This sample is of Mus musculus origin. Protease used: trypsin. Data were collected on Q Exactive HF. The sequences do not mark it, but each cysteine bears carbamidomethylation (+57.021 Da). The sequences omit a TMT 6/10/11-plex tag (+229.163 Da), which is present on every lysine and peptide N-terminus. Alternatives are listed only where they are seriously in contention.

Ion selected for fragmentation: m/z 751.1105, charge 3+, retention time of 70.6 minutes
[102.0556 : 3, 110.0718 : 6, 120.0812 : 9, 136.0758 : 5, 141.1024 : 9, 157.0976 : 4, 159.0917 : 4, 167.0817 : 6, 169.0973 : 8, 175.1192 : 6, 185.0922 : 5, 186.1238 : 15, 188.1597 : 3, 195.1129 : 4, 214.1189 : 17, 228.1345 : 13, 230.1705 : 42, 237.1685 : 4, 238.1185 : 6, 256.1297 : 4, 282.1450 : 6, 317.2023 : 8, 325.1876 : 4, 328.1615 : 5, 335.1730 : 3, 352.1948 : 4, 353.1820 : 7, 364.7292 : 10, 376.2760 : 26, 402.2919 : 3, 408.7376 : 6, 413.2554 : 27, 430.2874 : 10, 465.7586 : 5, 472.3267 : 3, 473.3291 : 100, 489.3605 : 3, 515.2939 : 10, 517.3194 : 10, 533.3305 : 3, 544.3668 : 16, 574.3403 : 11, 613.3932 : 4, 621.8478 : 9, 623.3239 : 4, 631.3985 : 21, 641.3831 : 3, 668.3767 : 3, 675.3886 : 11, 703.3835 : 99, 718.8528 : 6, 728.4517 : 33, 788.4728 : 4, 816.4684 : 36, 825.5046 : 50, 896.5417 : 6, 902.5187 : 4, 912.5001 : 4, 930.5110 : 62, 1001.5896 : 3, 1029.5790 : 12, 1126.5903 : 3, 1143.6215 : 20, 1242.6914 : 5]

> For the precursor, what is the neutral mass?
(m/z − 1.00728) × 3 = 2250.310 Da.

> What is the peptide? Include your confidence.
1. SISGEINVNVIAPPSAPK (prob. 99%)

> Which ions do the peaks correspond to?
y1: 376.2760
y2: 473.3291
y2(2+): 237.1685
y3: 544.3668
y4: 631.3985
y5: 728.4517
y5(2+): 364.7292
y6: 825.5046
y6(2+): 413.2554
y7: 896.5417
b1: 317.2023
b2: 430.2874
b3: 517.3194
b4: 574.3403
b5: 703.3835
b6: 816.4684
b7: 930.5110
b8: 1029.5790
b9: 1143.6215
b10: 1242.6914
y4-H2O: 613.3932
y16-H2O(2+): 902.5187
b7-H2O: 912.5001
b9-NH3: 1126.5903
a2: 402.2919
a5: 675.3886
a6: 788.4728
a8: 1001.5896
AP-CO internal: 141.1024
PS-CO internal: 157.0976
PS-H2O internal: 167.0817
AP internal: 169.0973
PS internal: 185.0922
NV-CO internal: 186.1238
PP internal: 195.1129
NV internal: 214.1189
IN internal: 228.1345
PSA-H2O internal: 238.1185
PSA internal: 256.1297
PPS internal: 282.1450
NVN internal: 328.1615
APPS internal: 353.1820
imm. E: 102.0556
cleaved tag: 230.1705

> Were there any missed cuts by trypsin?
No.

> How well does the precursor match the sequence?
m/z (calc) = 751.1069; error = +4.8 ppm.